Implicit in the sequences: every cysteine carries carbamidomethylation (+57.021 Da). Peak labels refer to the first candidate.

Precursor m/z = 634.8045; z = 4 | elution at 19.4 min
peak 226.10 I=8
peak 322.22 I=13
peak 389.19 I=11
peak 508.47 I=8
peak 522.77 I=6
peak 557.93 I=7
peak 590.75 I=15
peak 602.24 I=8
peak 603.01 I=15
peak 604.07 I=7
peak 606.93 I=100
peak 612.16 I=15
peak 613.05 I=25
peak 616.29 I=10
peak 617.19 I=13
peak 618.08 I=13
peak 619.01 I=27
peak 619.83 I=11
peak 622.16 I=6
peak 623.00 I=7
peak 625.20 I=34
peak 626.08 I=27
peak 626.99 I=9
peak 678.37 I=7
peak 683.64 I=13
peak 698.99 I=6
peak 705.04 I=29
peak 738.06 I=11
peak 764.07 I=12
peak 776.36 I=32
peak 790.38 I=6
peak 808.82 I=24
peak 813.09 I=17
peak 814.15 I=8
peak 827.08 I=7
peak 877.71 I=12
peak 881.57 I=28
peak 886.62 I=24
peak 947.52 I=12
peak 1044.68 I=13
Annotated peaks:
557.93  y9++
683.64  y11++ +DH
764.07  y12++ +C
877.71  y14++ +QV
705.04  y17+++ +CVV
738.06  y18+++ +V
776.36  y19+++ or b13-H2O++
Call: LPDVCVVQVCDHM(ox)QHDQGVKR
Match confidence: very strong
Intensity explained: 18% | Bond coverage: 6 of 20 | Species: Trypanosoma brucei | Measured neutral mass: 2535.189 Da | Residues the ladder does not order: L1-D3, C5-V7, Q8-V9, D11-H12, M13-R21

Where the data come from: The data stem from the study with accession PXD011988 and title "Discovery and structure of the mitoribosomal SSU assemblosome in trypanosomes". Organism: Trypanosoma brucei brucei TREU927. Experimental condition: strain: TREU927; material: affinity-purified mitoribosomal small subunit assembly intermediate. Digest: trypsin. Acquisition was done on LTQ Orbitrap Elite. Low-resolution MS/MS; allow 0.5 m/z on fragment masses.